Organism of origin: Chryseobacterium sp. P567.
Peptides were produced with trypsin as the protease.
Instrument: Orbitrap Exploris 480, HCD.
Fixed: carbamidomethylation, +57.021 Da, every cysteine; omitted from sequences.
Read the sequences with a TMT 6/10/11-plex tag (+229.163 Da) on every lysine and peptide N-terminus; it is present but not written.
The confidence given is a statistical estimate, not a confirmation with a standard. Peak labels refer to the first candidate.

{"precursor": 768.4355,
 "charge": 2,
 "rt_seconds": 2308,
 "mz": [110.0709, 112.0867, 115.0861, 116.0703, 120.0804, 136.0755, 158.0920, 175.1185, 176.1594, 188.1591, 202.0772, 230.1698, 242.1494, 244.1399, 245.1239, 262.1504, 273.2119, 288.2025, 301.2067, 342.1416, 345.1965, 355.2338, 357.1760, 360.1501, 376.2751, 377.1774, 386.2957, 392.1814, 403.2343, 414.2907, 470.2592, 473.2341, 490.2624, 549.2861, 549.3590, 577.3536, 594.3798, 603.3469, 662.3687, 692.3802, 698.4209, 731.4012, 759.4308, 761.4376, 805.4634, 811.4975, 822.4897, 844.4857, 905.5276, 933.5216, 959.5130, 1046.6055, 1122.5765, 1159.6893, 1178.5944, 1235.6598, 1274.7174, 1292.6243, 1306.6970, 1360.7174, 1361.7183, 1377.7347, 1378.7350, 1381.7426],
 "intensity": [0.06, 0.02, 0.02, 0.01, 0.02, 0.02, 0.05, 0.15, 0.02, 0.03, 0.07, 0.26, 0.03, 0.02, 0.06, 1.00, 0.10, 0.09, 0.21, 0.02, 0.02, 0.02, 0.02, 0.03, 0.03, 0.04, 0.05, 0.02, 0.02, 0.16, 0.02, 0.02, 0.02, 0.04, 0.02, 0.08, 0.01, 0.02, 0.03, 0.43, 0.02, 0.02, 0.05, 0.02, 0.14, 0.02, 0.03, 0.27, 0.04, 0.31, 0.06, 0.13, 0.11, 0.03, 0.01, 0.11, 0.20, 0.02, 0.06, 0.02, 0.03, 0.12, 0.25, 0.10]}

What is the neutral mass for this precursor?
Result 1534.856 Da; calc: (m/z − 1.00728) × 2.

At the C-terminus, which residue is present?
Arginine (R).

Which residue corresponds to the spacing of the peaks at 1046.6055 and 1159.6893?
The separation is 113.0838, consistent with leucine or isoleucine (L/I) at residue mass 113.0841.

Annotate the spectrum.
y_1 +R: 175.1185
y_2 +S: 262.1504
y_3 +D: 377.1774
y_4 +I: 490.2624
y_5 +I: 603.3469
y_6 +Q: 731.4012
y_7 +L: 844.4857
y_8 +D: 959.5130
y_9 +Y: 1122.5765
y_10 +L: 1235.6598
b_1 +A: 301.2067
b_2 +L: 414.2907
b_3 +Y: 577.3536
b_4 +D: 692.3802
b_5 +L: 805.4634
b_6 +Q: 933.5216
b_7 +I: 1046.6055
b_8 +I: 1159.6893
b_9 +D: 1274.7174
y_1-NH3: 158.0920
y_2-H2O: 244.1399
y_2-NH3: 245.1239
y_3-NH3: 360.1501
y_4-NH3: 473.2341
a_1: 273.2119
a_2: 386.2957
a_3: 549.3590
a_6: 905.5276
precursor-H2O^2+: 759.4308
int. LQ: 242.1494
int. LQI: 355.2338
int. DLQ: 357.1760
int. LYD: 392.1814
int. DLQI: 470.2592
imm. R-NH3: 112.0867
imm. Y: 136.0755
intact tag: 230.1698

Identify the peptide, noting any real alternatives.
ALYDLQIIDSR 0.99

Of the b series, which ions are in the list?
b1, b2, b3, b4, b5, b6, b7, b8 and b9.

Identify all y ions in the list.
y1, y2, y3, y4, y5, y6, y7, y8, y9 and y10.

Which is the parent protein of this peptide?
CT398-like coiled coil hairpin domain-containing protein (EG352_21950, A0A1Z3VYE5, Chryseobacterium indologenes), residues 15 to 25; the same sequence is also encoded elsewhere (other genes: 3).

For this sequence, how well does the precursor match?
The deviation from the calculated m/z of 768.4352 is +0.4 ppm.